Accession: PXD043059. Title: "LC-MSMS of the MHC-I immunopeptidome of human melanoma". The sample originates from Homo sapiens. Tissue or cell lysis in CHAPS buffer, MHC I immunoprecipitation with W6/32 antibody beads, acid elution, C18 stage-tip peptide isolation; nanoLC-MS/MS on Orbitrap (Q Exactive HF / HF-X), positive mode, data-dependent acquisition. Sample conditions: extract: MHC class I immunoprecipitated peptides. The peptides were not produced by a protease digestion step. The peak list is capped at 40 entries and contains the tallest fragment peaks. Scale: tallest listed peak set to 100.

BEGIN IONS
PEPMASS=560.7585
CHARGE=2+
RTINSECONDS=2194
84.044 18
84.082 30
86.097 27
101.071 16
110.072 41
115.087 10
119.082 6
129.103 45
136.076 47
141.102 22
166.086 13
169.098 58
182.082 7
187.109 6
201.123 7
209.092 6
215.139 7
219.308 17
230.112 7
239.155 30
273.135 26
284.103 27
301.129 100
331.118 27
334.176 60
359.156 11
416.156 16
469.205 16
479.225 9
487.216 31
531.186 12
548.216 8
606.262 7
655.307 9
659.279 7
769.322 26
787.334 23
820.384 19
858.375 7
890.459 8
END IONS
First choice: YHDDKQPAF
Confidence: secure, 99%
Other candidates: none
PTMs: none | Chemical formula: C51H69N13O16 | Calculated mass: 1119.4985 Da | Mass error: +3.5 ppm | Explained intensity: 67% | Bonds covered: 7 of 8 | Protein's organism: Homo sapiens | Precursor neutral mass: 1119.502 Da | Order taken from the database: P7-A8
Fragment matches:
301.129,b2
334.176,y3
169.098,internal-PA
136.076,imm(Y)
110.072,imm(H)
487.216,internal-DDKQ
84.082,imm(K-NH3)
769.322,b6-H2O
273.135,a2
787.334,b6
141.102,internal-PA-CO
820.384,y7
84.044,imm(Q-NH3)
101.071,imm(Q)
416.156,b3
166.086,y1
531.186,b4
359.156,internal-DDK
479.225,y8(2+)
659.279,b5